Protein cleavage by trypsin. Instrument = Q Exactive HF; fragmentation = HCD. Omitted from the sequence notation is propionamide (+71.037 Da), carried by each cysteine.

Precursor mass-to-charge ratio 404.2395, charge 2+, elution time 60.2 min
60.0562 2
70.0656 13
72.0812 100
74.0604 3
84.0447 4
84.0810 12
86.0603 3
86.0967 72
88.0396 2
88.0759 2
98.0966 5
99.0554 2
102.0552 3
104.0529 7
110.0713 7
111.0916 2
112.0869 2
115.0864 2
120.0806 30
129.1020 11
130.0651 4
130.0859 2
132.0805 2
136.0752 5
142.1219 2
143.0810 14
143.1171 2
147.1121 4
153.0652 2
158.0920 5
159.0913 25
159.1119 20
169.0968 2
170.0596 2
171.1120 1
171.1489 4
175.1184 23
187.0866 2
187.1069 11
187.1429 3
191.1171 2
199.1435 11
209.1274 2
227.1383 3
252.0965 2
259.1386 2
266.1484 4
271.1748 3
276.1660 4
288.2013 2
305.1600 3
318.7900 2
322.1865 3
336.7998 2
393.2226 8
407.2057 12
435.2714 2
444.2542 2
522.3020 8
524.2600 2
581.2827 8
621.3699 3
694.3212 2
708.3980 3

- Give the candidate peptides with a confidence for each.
  1. VSVSFIR (confidence 0.99)

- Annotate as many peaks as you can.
  72.0812 → immonium V
86.0967 → immonium L/I
120.0806 → immonium F
175.1184 → y1
159.1119 → a2
187.1069 → b2
522.3020 → y4
158.0920 → y1-NH3
621.3699 → y5
708.3980 → y6
271.1748 → y2-NH3
288.2013 → y2
435.2714 → y3
112.0869 → immonium R-NH3
169.0968 → b2-H2O

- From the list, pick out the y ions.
  y1, y2, y3, y4, y5 and y6.